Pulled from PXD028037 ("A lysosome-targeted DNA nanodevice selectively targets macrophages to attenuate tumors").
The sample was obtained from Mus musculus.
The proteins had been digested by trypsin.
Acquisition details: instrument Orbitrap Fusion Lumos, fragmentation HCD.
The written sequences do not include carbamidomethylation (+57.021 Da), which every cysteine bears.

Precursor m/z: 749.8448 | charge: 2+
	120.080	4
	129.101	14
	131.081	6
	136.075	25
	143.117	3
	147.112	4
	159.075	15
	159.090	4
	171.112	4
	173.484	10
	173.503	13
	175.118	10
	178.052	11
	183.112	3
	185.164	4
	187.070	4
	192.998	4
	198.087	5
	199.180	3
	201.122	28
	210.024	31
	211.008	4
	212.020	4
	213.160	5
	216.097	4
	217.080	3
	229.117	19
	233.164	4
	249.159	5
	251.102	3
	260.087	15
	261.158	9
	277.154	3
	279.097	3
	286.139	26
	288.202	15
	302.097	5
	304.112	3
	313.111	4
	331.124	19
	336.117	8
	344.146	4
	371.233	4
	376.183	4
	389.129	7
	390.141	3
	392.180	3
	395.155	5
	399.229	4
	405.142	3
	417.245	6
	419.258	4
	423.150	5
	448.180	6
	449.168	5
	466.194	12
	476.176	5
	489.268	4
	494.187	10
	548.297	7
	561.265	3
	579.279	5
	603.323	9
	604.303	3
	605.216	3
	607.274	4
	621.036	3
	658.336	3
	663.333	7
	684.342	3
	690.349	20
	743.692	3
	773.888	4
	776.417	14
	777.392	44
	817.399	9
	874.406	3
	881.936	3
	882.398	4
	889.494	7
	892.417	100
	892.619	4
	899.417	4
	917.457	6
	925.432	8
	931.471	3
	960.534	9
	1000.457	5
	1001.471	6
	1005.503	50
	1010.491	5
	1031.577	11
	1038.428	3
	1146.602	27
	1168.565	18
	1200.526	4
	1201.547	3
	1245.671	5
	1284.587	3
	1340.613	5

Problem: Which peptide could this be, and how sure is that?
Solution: {"ASGDYIDSSWELR": 0.99}

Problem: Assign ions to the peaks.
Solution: y1 (175.118) | y2 (288.202) | y3 (417.245) | y4 (603.323) | y5 (690.349) | y6 (777.392) | y7 (892.417) | y8 (1005.503) | y9 (1168.565) | y11 (1340.613) | b2 (159.075) | b3 (216.097) | b4 (331.124) | b5 (494.187) | b6 (607.274) | y3-18 (399.229) | y7-18 (874.406) | b3-18 (198.087) | b4-18 (313.111) | b5-18 (476.176) | a2 (131.081) | a5 (466.194) | a6 (579.279) | int ID-28 (201.122) | int ID (229.117) | int YI-28 (249.159) | int DY-28 (251.102) | int SGD (260.087) | int YI (277.154) | int DY (279.097) | int GDY (336.117) | int DYI (392.180) | int SGDY (423.150) | imm Y (136.075) | imm W (159.090)

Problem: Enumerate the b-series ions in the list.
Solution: b2, b3, b4, b5 and b6.

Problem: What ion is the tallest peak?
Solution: The annotation at m/z 892.417 is y7, which stands for the last 7 residues (DSSWELR), charge 1+.